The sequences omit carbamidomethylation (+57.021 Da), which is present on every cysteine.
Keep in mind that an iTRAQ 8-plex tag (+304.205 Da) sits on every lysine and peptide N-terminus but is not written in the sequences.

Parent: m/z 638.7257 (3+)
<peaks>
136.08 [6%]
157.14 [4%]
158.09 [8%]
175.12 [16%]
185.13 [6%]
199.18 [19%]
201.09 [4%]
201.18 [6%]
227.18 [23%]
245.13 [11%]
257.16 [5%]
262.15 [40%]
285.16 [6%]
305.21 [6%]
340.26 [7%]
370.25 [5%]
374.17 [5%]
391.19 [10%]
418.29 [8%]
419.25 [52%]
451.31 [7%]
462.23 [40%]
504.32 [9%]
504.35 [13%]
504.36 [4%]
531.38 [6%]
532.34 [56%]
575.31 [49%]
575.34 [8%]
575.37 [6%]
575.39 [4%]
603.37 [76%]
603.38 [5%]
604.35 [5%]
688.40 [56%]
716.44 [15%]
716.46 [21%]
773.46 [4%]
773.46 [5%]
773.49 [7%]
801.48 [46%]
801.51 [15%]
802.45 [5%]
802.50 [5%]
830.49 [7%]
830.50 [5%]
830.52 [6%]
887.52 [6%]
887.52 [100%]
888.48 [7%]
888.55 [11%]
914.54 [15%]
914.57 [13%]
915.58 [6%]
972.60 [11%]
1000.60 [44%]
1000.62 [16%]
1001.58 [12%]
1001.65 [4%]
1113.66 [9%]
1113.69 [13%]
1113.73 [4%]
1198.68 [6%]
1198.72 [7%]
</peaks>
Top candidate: NLALGGGLLLLLAESR
Chance of being right: 0.99
Chemical formula: C79[13C]7H152N23[15N]O24; Cleavages seen: 15 of 15; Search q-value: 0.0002; Source protein: Surfeit locus protein 4 (SURF4, A0ABI7VTG1); Location: 126-141; Species: Felis catus; Observed mass: 1913.155 Da
Peak identities:
157.14: internal LA-CO
158.09: y1-NH3
175.12: y1
185.13: internal LA
199.18: internal LL-CO
201.09: internal AE
227.18: internal LL
245.13: y2-NH3
262.15: y2
285.16: internal LGGG
305.21: cleaved tag
340.26: internal LLL
374.17: y3-NH3
391.19: y3
419.25: b1
462.23: y4
504.35: a2
532.34: b2
575.31: y5
575.39: a3
603.38: b3
688.40: y6
716.46: b4
773.49: b5
801.48: y7
802.50: a6
830.50: b6
887.52: b7
914.57: y8
1000.60: b8
1113.69: b9
1198.72: y12

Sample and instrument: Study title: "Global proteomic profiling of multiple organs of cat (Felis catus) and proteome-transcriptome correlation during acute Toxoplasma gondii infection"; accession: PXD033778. The sample was obtained from Felis catus. Recorded for this sample: time: 7 days post-infection. Proteolysis: trypsin. MS used: TripleTOF 5600.